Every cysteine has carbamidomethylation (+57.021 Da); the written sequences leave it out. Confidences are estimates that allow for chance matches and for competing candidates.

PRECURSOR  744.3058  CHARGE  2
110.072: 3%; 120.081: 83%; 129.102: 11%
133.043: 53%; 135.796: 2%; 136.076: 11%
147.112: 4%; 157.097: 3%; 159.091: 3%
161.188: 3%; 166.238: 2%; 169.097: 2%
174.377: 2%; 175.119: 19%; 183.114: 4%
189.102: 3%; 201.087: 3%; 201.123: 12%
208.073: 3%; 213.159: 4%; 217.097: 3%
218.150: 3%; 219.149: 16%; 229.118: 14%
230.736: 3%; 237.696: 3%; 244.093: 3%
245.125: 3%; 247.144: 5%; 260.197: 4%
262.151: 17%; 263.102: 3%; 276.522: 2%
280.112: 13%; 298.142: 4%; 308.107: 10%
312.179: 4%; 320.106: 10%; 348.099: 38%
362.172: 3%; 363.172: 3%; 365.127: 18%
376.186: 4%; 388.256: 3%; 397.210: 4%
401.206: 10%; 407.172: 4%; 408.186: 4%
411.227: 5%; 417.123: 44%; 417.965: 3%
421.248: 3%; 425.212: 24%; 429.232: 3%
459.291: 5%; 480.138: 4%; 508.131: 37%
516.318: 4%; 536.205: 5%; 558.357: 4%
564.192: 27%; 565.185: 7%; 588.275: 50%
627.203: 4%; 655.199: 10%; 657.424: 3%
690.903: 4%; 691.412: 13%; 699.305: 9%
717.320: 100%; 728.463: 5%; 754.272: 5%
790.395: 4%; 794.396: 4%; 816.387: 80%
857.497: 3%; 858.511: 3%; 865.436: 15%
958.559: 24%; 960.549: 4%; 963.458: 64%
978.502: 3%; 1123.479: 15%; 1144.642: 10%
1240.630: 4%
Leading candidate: CGFCFVEYYSR
Conf.: 99%
Molecular formula: C67H90N16O19S2; Calculated mass: 1486.6010 Da; Precursor mass error: -2.6 ppm; Matched intensity: 60%; Cleavages seen: 8 of 10; Source protein: Nuclear cap-binding protein subunit 2 (NCBP2, P52298); Protein positions: 81-91; Measured neutral mass: 1486.597 Da; Order not fixed by the main ion series: C1-F3
Peak assignments:
175.119	y1
262.151	y2
425.212	y3
588.275	y4
717.320	y5
816.387	y6
963.458	y7
1123.479	y8
365.127	b3
245.125	y2-NH3
408.186	y3-NH3
699.305	y5-H2O
133.043	a1
201.123	internal VE-CO
219.149	internal FV-CO
229.118	internal VE
247.144	internal FV
280.112	internal FC-CO
308.107	internal FC
376.186	internal FVE
407.172	internal CFV
120.081	Imm-F
136.076	Imm-Y

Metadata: Sample source (organism): Homo sapiens. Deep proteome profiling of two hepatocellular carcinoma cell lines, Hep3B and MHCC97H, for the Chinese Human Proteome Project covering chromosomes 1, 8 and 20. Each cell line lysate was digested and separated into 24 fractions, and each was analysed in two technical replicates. Recorded for this sample: run type: fraction series; strain: Hep3B; material: cells; health: hepatocellular carcinoma; method: Q Exactive, data-dependent LC-MS/MS; fraction: fraction 12. Fragmentation used: HCD.